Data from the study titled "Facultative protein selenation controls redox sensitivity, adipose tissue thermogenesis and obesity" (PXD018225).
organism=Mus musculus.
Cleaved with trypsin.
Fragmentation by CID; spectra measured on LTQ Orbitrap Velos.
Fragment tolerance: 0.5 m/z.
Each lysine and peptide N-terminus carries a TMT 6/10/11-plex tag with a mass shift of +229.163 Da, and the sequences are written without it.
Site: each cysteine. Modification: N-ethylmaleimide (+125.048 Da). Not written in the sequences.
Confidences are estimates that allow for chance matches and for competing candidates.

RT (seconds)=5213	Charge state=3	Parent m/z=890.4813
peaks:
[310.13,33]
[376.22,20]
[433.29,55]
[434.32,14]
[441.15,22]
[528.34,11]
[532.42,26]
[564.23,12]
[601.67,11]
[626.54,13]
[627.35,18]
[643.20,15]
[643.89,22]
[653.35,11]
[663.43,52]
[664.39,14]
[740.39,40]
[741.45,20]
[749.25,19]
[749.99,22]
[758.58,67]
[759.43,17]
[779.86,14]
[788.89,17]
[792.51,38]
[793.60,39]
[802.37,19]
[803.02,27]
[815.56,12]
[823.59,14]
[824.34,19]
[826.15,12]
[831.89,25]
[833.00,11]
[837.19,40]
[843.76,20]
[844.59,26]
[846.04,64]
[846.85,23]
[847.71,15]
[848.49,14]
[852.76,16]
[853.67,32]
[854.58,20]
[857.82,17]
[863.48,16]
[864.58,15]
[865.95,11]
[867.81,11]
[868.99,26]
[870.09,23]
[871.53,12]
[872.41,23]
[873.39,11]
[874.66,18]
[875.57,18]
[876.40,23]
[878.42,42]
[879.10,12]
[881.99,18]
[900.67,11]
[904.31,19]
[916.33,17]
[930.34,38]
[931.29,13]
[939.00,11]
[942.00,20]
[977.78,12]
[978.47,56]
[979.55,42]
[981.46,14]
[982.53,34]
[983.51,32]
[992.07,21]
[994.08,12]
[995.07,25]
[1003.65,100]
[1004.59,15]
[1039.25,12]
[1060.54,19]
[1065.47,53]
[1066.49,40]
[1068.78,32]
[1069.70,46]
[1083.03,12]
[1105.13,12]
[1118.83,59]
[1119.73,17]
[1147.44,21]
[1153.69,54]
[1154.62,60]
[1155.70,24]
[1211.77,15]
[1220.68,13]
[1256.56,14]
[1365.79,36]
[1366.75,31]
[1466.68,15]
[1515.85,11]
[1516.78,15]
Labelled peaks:
376.22,y_1 +K
433.29,y_2 +G
532.42,y_3 +V
663.43,y_4 +M
792.51,y_5 +E
978.47,y_6 +W
1065.47,y_7 +S
1515.85,y_11
758.58,y_11++
815.56,y_12++ +N
528.34,b_3 +AIN
627.35,b_4 +V
740.39,b_5 +L
853.67,b_6 +L
982.53,b_7 +E
1153.69,b_9 +GN
1365.79,b_11 +PD
1466.68,b_12 +T
802.37,b_13++ +H
846.04,b_14++ +S
939.00,b_15++ +W
1003.65,b_16++ +E
1118.83,b_18++ +MV
1147.44,b_19++ +G
793.60,b_13-H2O++
837.19,b_14-H2O++
434.32,y_2 isotope
664.39,y_4 isotope
741.45,b_5 isotope
854.58,b_6 isotope
979.55,y_6 isotope
1066.49,y_7 isotope
1366.75,b_11 isotope
Best candidate: AINVLLEGNPDTHSWEMVGK via the M+1 peak - 0.90
PTMs: only the fixed ones
Chemical formula: C113[13C]8H192N28[15N]2O35S
Intensity explained: 47%
Backbone bonds with an ion: 16 of 19